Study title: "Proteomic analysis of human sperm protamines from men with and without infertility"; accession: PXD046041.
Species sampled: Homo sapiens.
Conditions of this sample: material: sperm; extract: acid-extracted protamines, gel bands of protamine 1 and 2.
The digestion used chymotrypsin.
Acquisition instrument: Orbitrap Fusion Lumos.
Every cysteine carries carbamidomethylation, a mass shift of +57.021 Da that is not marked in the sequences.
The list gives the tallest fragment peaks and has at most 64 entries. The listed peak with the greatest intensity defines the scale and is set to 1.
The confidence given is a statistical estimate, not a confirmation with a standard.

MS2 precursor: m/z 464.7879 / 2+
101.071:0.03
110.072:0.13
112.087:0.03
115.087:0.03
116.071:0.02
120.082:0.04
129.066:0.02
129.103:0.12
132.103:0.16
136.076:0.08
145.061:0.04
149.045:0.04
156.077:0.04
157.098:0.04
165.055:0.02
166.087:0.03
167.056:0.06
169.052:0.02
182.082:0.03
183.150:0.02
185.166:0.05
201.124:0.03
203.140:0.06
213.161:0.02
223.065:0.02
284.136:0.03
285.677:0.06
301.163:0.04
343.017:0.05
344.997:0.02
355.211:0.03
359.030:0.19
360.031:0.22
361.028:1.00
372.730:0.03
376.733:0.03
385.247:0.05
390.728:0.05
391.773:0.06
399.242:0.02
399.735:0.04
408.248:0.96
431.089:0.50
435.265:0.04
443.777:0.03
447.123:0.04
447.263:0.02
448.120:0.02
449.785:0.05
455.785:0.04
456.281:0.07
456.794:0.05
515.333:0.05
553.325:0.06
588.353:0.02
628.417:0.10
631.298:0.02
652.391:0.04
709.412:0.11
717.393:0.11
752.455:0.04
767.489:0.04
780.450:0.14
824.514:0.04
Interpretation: SGRLRVGAL
Posterior probability: 99%
Next best: none
Modified residues: none
Monoisotopic mass: 927.5614 Da
Mass error: -0.2 ppm
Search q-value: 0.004
From protein: Protein MENT (MENT, Q9BUN1)
Protein's organism: Homo sapiens
Precursor neutral mass: 927.561 Da
Annotated peaks:
101.071:0.03 "none"
110.072:0.13 "none"
112.087:0.03 "immonium R-NH3"
115.087:0.03 "none"
116.071:0.02 "none"
120.082:0.04 "none"
129.066:0.02 "none"
129.103:0.12 "none"
132.103:0.16 "y1"
136.076:0.08 "none"
145.061:0.04 "b2"
149.045:0.04 "none"
156.077:0.04 "none"
157.098:0.04 "none"
165.055:0.02 "none"
166.087:0.03 "none"
167.056:0.06 "none"
169.052:0.02 "none"
182.082:0.03 "none"
183.150:0.02 "none"
185.166:0.05 "none"
201.124:0.03 "none"
203.140:0.06 "y2"
213.161:0.02 "none"
223.065:0.02 "none"
284.136:0.03 "b3-NH3"
285.677:0.06 "b5++"
301.163:0.04 "b3"
343.017:0.05 "none"
344.997:0.02 "none"
355.211:0.03 "b7-NH3++"
359.030:0.19 "none"
360.031:0.22 "none"
361.028:1.00 "none"
372.730:0.03 "none"
376.733:0.03 "none"
385.247:0.05 "none"
390.728:0.05 "b8-NH3++"
391.773:0.06 "none"
399.242:0.02 "b8++"
399.735:0.04 "none"
408.248:0.96 "none"
431.089:0.50 "none"
435.265:0.04 "none"
443.777:0.03 "none"
447.123:0.04 "none"
447.263:0.02 "none"
448.120:0.02 "none"
449.785:0.05 "none"
455.785:0.04 "parent-H2O++"
456.281:0.07 "parent-NH3++"
456.794:0.05 "none"
515.333:0.05 "y5"
553.325:0.06 "b5-NH3"
588.353:0.02 "none"
628.417:0.10 "y6"
631.298:0.02 "none"
652.391:0.04 "b6-NH3"
709.412:0.11 "b7-NH3"
717.393:0.11 "none"
752.455:0.04 "none"
767.489:0.04 "y7-NH3"
780.450:0.14 "b8-NH3"
824.514:0.04 "y8-NH3"